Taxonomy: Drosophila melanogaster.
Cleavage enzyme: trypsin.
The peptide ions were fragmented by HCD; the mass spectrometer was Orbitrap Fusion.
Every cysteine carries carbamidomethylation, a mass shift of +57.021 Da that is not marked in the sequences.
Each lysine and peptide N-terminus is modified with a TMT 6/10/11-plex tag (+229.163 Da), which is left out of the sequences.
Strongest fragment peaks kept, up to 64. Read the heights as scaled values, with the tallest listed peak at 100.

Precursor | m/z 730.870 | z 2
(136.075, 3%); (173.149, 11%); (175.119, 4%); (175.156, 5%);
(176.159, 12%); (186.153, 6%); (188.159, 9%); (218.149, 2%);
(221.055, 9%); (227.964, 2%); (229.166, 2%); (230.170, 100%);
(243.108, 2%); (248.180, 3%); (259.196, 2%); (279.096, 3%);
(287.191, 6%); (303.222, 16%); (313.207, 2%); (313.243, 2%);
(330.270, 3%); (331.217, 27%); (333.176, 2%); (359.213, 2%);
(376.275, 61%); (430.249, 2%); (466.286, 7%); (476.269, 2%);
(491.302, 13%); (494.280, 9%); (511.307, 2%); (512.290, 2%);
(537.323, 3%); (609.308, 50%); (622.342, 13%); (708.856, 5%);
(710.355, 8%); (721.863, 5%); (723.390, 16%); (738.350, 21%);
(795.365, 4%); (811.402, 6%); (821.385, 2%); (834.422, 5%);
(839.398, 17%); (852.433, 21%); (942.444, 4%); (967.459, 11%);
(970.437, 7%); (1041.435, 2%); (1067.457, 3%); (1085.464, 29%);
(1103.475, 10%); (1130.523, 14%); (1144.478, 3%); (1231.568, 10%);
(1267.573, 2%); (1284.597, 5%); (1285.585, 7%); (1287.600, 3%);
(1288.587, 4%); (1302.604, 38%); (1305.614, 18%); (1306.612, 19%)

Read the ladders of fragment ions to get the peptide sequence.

The precursor's neutral mass is 1459.725 Da, given m/z 730.870 and charge 2+.

Here is the y series, read from the C-terminus and starting from water plus a proton (19.018):
y1 376.275: +357.257 = K(+229.16)
y2 491.302: +115.027 = D
y3 622.342: +131.040 = M
y4 723.390: +101.048 = T
y5 852.433: +129.043 = E
y6 967.459: +115.026 = D
y7 1130.523: +163.064 = Y
Mass difference, last y ion to MH+: 330.21 = T with the terminal +229.16

b series, read from the N-terminus, starting from a proton (1.007):
b1 331.217: +330.210 = T with the terminal +229.16
b2 494.280: +163.063 = Y
b3 609.308: +115.028 = D
b4 738.350: +129.042 = E
b5 839.398: +101.048 = T
b6 970.437: +131.039 = M
b7 1085.464: +115.027 = D
Spacing between the final b ion and MH+ minus water: 357.26 = K(+229.16)

Match = TYDETMDK, mass (calc.) = 1459.727 Da.

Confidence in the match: high, 99%
Ion assignments: 136.075 (imm. Y) | 230.170 (intact tag) | 279.096 (internal YD) | 303.222 (a1) | 331.217 (b1) | 376.275 (y1) | 466.286 (a2) | 476.269 (b2-H2O) | 491.302 (y2) | 494.280 (b2) | 609.308 (b3) | 622.342 (y3) | 710.355 (a4) | 721.863 (prec-H2O²⁺) | 723.390 (y4) | 738.350 (b4) | 811.402 (a5) | 821.385 (b5-H2O) | 834.422 (y5-H2O) | 839.398 (b5) | 852.433 (y5) | 942.444 (a6) | 967.459 (y6) | 970.437 (b6) | 1067.457 (b7-H2O) | 1085.464 (b7) | 1130.523 (y7)